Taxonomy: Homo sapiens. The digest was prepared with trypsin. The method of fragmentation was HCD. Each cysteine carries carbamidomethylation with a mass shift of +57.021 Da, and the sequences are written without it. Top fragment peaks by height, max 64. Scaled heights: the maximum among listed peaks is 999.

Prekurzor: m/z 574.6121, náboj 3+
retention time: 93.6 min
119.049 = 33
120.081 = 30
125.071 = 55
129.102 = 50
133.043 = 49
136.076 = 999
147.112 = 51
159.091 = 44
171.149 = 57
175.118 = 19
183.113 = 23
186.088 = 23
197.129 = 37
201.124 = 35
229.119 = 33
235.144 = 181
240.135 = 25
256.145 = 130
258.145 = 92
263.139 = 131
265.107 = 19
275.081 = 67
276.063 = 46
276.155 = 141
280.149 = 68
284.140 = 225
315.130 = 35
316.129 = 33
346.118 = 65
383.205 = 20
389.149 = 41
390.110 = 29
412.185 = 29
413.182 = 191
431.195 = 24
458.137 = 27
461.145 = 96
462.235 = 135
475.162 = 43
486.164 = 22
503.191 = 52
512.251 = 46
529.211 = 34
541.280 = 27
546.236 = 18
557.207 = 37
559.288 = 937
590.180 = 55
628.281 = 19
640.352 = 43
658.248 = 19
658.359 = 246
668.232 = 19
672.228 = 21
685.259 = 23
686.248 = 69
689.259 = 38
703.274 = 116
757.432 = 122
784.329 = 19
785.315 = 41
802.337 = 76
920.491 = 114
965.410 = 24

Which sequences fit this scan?
LDCNAEVYVVPWEK
Estimated confidence: 99%

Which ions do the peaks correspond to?
Imm-Y 136.076, y4 559.288, y5 658.359, int. PW 284.140, int. PWE 413.182, int. VY-CO 235.144, y2 276.155, y3 462.235, int. VY 263.139, int. PW-CO 256.145, y6 757.432, b6 703.274, y7 920.491, int. DCNA 461.145, y2-H2O 258.145, b7 802.337, b6-NH3 686.248, y4^2+ 280.149, int. CN 275.081, int. CNA 346.118, b4 503.191, y1 147.112, y1-H2O 129.102, Imm-C(cam) 133.043, int. VPWE 512.251, Imm-W 159.091, int. CNAE 475.162, y5-H2O 640.352, b7-NH3 785.315, b3 389.149, int. VP 197.129, b5-NH3 557.207, a2 201.124, int. NAE 315.130, int. WE 316.129, b2 229.119, int. DCN 390.110, y4-H2O 541.280, b8 965.410, int. NA 186.088, b6-H2O 685.259, b4-NH3 486.164, b7-H2O 784.329